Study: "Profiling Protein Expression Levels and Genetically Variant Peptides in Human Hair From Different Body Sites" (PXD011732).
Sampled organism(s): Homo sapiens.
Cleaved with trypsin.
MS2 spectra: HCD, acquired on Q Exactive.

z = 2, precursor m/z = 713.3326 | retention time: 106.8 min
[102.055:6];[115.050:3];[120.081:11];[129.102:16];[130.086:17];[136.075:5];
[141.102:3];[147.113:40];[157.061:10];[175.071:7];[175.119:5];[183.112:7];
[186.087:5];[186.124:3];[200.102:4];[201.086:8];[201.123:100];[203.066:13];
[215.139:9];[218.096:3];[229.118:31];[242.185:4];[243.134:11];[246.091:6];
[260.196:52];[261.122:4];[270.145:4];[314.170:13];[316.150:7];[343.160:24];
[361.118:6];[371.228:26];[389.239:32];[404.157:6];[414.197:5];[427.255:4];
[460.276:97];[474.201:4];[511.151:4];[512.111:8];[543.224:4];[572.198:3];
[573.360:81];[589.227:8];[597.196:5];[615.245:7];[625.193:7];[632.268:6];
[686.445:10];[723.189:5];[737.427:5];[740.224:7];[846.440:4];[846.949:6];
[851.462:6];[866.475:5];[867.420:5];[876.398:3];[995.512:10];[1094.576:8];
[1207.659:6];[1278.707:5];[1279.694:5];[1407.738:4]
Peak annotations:
Imm-E: 102.055
y1-H2O: 129.102
y1-NH3: 130.086
y1: 147.113
internal AE: 201.086
a2: 201.123
internal EI-CO: 215.139
internal NM-CO: 218.096
b2: 229.118
y2-H2O: 242.185
internal EI: 243.134
internal NM: 246.091
y2: 260.196
internal IAE: 314.170
b3: 343.160
internal NMD: 361.118
y3-H2O: 371.228
y3: 389.239
internal IIAE: 427.255
y4: 460.276
b4: 474.201
internal MDC[+47.9847]I: 511.151
internal NMDC[+47.9847]: 512.111
b5-NH3: 572.198
y5: 573.360
b5: 589.227
y6: 686.445
b6-NH3: 723.189
b6: 740.224
Peptide call: DLNMDC[+47.9847]IIAEIK
Assignment confidence: probable, 90%
Competing matches: none
Modifications: trioxidation on C6
Molecular formula: C58H100N14O23S2
Precursor mass error: -1.5 ppm
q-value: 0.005
Stretches of unproven order: D1-L2